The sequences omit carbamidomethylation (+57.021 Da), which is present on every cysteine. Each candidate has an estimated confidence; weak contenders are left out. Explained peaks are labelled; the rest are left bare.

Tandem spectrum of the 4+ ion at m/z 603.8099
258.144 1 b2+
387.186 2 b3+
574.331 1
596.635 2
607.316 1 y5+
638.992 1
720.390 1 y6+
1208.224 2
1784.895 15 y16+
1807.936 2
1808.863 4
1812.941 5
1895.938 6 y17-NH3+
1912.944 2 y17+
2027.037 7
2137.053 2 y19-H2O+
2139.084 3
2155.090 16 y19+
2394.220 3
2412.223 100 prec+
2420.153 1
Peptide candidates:
#1 GK(lac)ELQPGSHVQSDKEIDAFVR (0.40)

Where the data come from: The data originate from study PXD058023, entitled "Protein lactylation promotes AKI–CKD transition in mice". Sample: Mus musculus. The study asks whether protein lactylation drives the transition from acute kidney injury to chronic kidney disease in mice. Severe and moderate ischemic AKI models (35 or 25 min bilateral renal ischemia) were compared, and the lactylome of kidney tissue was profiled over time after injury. The sample: material: kidney. Peptides were produced with trypsin as the protease. The experiment used timsTOF Pro as its mass spectrometer. Fragment m/z values are singly charged equivalents where a charge could be assigned, and as recorded otherwise.